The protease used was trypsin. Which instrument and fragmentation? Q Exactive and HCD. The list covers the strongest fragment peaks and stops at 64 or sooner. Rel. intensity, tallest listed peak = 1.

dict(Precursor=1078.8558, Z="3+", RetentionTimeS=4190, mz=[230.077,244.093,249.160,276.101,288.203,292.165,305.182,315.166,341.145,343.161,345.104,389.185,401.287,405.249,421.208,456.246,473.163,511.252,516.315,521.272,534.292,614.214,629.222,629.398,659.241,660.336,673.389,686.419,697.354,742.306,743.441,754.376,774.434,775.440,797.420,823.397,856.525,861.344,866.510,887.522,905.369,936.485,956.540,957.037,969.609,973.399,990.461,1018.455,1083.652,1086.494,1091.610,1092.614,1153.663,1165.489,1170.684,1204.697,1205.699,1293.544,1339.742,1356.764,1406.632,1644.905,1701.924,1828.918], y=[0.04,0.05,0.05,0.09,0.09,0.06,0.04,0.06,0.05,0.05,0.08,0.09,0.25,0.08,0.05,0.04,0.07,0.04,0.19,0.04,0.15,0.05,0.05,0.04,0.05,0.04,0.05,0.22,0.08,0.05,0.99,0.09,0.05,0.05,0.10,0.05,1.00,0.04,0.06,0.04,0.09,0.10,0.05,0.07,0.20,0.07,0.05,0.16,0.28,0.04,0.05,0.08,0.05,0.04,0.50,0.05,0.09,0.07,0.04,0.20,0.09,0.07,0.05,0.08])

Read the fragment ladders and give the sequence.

Given a precursor m/z of 1078.8558 and a charge of 3+, the neutral mass equals 3233.546 Da.

y series read C-terminus first; origin at water plus a proton (19.018):
y2 288.203: +269.185 = a gap that could be L/I + R
y3 401.287: +113.084 = L/I
y4 516.315: +115.028 = D
y5 629.398: +113.083 = L/I
y6 686.419: +57.021 = G
y7 743.441: +57.022 = G
y8 856.525: +113.084 = L/I
y9 969.609: +113.084 = L/I
y10 1083.652: +114.043 = N
y11 1170.684: +87.032 = S
y12 1356.764: +186.080 = W
y(n) 1828.918: +472.154 = a stretch that the mass alone does not identify
From the last y ion up to MH+: 1405.63 = a stretch that the mass alone does not identify

With a proton (1.007) as the starting point, the b ladder from the N-terminus reads:
b(n) 405.249: +404.242 = a stretch that the mass alone does not identify
b(n) 534.292: +129.043 = E
b(n) 697.354: +163.062 = Y
b(n) 754.376: +57.022 = G
b(n) 905.369: +150.993 = C(+47.98)
b(n) 1018.455: +113.086 = L/I
b(n) 1165.489: +147.034 = M(+15.99)
b(n) 1293.544: +128.055 = Q
b(n) 1406.632: +113.088 = L/I

Together the steps give [gap 404.242]EYGC(triox)LM(ox)QL[gap 472.154]WSNLLGGLDL[gap 269.185], with each open stretch written as its mass. L = Leu or Ile.

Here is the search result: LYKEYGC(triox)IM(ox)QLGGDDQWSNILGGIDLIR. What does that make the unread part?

404.242: LYK, 404.242 by calculation
472.154: GGDDQ, 472.155 by calculation
269.185: IR, 269.185 by calculation
Peptide mass: 3233.537 Da (calculated).

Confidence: 90%
Fragment ions: 288.203 y2, 401.287 y3, 516.315 y4, 629.398 y5, 686.419 y6, 743.441 y7, 856.525 y8, 969.609 y9, 1083.652 y10, 1170.684 y11, 1356.764 y12, 1828.918 y17, 405.249 b3, 534.292 b4, 697.354 b5, 754.376 b6, 905.369 b7, 1018.455 b8, 1165.489 b9, 1293.544 b10, 1406.632 b11, 1153.663 y11-NH3, 1339.742 y12-NH3, 249.160 a2, 990.461 a8, 230.077 GGD internal, 244.093 DQ internal, 276.101 M(ox)Q internal, 292.165 YK internal, 315.166 SNI internal, 343.161 LGGD internal, 345.104 GGDD internal, 389.185 IM(ox)Q internal, 421.208 YKE internal